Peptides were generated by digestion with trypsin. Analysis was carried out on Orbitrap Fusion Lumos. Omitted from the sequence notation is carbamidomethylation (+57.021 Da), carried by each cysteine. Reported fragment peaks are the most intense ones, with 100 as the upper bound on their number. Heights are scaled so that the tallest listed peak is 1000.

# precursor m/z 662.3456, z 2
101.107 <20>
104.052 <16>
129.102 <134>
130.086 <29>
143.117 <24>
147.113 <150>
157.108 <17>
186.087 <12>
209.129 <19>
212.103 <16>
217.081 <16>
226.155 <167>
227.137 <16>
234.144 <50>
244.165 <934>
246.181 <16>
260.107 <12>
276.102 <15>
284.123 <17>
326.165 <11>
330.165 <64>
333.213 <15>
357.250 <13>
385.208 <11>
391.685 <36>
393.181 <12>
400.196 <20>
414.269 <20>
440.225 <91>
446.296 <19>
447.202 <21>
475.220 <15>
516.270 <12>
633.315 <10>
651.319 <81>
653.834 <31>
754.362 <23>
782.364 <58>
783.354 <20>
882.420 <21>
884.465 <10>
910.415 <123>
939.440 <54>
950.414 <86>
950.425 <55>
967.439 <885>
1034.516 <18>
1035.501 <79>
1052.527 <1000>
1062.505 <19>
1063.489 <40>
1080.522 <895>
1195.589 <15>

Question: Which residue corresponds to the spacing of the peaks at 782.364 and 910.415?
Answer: Gap 128.051: glutamine (Q), residue mass 128.059.

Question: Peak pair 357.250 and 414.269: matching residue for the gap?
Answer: Subtraction gives 57.019, which matches the residue mass of glycine (G) (57.021).

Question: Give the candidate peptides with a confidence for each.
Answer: RPGEPNMQGIPK
Probability correct: 0.99
Close rivals: none

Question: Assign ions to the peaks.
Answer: 147.113 y1 | 244.165 y2 | 357.250 y3 | 414.269 y4 | 884.465 y8 | 440.225 b4 | 651.319 b6 | 326.165 b6^2+ | 782.364 b7 | 391.685 b7^2+ | 910.415 b8 | 967.439 b9 | 1080.522 b10 | 129.102 y1-H2O | 130.086 y1-NH3 | 226.155 y2-H2O | 227.137 y2-NH3 | 1052.527 y10-H2O | 633.315 b6-H2O | 447.202 b8-NH3^2+ | 950.414 b9-NH3 | 475.220 b9-H2O^2+ | 1062.505 b10-H2O | 1063.489 b10-NH3 | 754.362 a7 | 882.420 a8 | 939.440 a9 | 653.834 parent-NH3^2+ | 186.087 int QG | 212.103 int PN | 260.107 int MQ | 284.123 int PGE | 101.107 immonium K | 104.052 immonium M

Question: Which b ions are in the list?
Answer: b4, b6, b7, b8, b9 and b10.

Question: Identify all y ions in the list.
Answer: y1, y2, y3, y4 and y8.

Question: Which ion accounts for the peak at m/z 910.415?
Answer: The m/z 910.415 peak is b8, meaning the first 8 residues (RPGEPNMQ), charge 1+.